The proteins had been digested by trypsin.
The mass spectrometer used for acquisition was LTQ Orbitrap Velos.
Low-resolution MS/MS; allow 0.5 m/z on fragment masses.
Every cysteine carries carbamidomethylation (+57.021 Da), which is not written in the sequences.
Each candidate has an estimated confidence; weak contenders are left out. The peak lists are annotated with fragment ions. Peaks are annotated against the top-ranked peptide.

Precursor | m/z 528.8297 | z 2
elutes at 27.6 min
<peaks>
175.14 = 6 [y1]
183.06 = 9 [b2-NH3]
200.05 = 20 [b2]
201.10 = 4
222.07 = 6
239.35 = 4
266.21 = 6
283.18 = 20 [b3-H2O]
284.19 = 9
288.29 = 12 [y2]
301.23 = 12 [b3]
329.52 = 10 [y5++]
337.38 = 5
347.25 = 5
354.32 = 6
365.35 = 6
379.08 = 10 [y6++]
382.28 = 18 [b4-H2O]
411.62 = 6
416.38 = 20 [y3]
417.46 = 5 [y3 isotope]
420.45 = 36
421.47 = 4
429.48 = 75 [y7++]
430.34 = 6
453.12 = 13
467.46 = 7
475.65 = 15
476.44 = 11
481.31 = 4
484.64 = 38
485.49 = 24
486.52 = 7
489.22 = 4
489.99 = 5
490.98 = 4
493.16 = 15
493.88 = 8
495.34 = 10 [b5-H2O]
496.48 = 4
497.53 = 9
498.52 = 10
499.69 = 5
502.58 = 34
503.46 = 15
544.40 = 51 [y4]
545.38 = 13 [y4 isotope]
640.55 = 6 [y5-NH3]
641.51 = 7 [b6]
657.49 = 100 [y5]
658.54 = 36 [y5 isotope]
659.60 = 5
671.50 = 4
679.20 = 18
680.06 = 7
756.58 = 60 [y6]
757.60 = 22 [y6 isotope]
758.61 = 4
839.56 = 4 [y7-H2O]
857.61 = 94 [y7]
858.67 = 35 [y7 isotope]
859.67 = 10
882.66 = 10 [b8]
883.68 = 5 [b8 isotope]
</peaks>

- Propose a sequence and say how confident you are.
  * AQTVLQKLR, 0.99

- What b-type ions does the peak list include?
  b2, b3, b6 and b8.

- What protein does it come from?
  Solute carrier family 2, facilitated glucose transporter member 3 (SLC2A3, P28568), residues 223 to 231; the same sequence is also encoded elsewhere (other genes: 1).